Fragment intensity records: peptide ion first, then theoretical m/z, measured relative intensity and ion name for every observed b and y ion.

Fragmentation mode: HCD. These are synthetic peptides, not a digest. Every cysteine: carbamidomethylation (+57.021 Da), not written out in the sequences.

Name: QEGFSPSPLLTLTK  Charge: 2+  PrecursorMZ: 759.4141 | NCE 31
147.113	15	y1
248.160	21	y2
258.108	26	b2
315.130	19	b3
361.245	12	y3
393.260	8	y7++
436.776	3	y8++
462.198	6	b4
462.292	28	y4
485.303	11	y9++
528.819	5	y10++
549.230	5	b5
575.376	14	y5
688.460	3	y6
785.513	46	y7
872.545	16	y8
943.452	1	b9
969.598	100	y9
1056.630	51	y10
1203.698	6	y11
1260.720	31	y12
1389.762	4	y13

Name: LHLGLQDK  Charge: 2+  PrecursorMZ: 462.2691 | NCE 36
147.113	13	y1
251.150	100	b2
262.140	23	y2
364.234	14	b3
390.198	11	y3
405.727	28	y7++
421.256	12	b4
503.282	7	y4
534.340	3	b5
560.304	36	y5
673.388	38	y6
810.447	2	y7

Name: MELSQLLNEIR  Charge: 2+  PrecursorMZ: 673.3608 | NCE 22
175.119	29	y1
261.090	100	b2
288.203	19	y2
374.174	45	b3
417.246	16	y3
461.206	16	b4
531.289	61	y4
543.319	39	y9++
589.265	19	b5
607.841	6	y10++
644.373	74	y5
702.349	29	b6
757.457	55	y6
815.433	16	b7
885.515	35	y7
929.476	6	b8
972.547	71	y8
1058.519	10	b9
1085.631	52	y9
1171.603	6	b10
1214.674	6	y10

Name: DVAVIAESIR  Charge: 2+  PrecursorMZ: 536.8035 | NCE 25
175.119	2	y1
215.103	41	b2
286.140	73	b3
288.203	2	y2
344.703	6	y6++
375.235	6	y3
385.208	37	b4
394.237	2	y7++
429.756	3	y8++
498.292	6	b5
504.278	15	y4
569.329	2	b6
575.315	54	y5
688.399	100	y6
787.467	31	y7
858.504	48	y8

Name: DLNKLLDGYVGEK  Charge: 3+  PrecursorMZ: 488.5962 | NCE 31
147.113	47	y1
229.118	36	b2
276.155	10	y2
333.177	100	y3
343.161	10	b3
432.245	80	y4
471.256	21	b4
561.314	12	y10++
584.340	81	b5
595.309	19	y5
618.335	20	y11++
652.330	64	y6
697.424	7	b6
767.357	95	y7
869.473	7	b8
880.441	60	y8
993.525	41	y9

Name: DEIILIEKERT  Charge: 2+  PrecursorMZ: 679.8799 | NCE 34
245.077	100	b2
276.167	8	y2
358.161	75	b3
388.219	5	y6++
405.209	6	y3
444.761	13	y7++
471.245	26	b4
501.303	14	y8++
533.304	17	y4
557.845	8	y9++
584.329	6	b5
620.351	2	b10++
622.366	2	y10++
662.347	35	y5
775.431	48	y6
888.515	58	y7
1001.599	29	y8
1114.683	5	y9

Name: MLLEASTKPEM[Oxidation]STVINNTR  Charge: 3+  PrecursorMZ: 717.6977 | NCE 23
245.132	52	b2
358.216	19	b3
487.258	19	b4
504.252	14	y4
558.296	14	b5
617.337	33	y5
624.304	5	b11++
639.311	10	y11++
645.328	5	b6
703.359	10	y12++
716.405	19	y6
753.883	14	y13++
767.878	5	b14++
797.399	57	y14++
824.420	5	b15++
832.917	76	y15++
897.439	81	y16++
904.485	5	y8
953.981	100	y17++
1010.523	10	y18++

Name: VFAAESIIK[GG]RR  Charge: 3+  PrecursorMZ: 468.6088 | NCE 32
175.119	3	y1
247.144	6	b2
443.783	7	y6++
508.304	4	y7++
543.823	18	y8++
579.341	100	y9++
652.875	52	y10++

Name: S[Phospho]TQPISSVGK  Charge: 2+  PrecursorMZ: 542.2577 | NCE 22
147.113	1	y1
204.134	4	y2
269.053	2	b2
303.203	1	y3
344.205	3	y7++
390.235	3	y4
397.112	10	b3
408.235	6	y8++
477.267	9	y5
590.351	2	y6
687.404	100	y7
815.462	4	y8